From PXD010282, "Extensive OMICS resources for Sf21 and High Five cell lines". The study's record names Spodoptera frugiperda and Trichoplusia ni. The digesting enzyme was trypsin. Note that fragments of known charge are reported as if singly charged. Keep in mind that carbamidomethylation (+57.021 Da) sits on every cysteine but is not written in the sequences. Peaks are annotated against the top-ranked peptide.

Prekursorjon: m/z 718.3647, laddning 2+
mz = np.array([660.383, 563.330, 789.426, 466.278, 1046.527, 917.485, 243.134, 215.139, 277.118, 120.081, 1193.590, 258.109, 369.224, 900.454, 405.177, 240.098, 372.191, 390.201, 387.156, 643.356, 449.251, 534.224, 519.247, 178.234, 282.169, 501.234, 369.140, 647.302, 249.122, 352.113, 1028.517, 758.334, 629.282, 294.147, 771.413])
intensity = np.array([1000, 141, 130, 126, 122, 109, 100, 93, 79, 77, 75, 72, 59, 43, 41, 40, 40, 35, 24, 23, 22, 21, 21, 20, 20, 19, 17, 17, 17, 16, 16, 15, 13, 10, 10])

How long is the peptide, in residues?
Residues: 12.

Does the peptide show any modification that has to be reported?
Negative.

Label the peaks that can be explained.
369.224: y3 | 466.278: y4 | 563.330: y5 | 660.383: y6 | 789.426: y7 | 917.485: y8 | 1046.527: y9 | 1193.590: y10 | 243.134: b2 | 390.201: b3 | 519.247: b4 | 647.302: b5 | 449.251: y4-NH3 | 643.356: y6-NH3 | 771.413: y7-H2O | 900.454: y8-NH3 | 1028.517: y9-H2O | 372.191: b3-H2O | 501.234: b4-H2O | 758.334: b6-H2O | 215.139: a2 | 240.098: EQ-H2O internal | 249.122: FE-CO internal | 258.109: EQ internal | 277.118: FE internal | 405.177: FEQ internal | 534.224: FEQE internal | 120.081: imm(F)

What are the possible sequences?
1. ELFEQEPPPPPR	0.99

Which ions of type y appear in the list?
y3, y4, y5, y6, y7, y8, y9 and y10.

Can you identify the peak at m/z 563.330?
m/z 563.330 is identified as y5, representing the last 5 residues (PPPPR), charge 1+.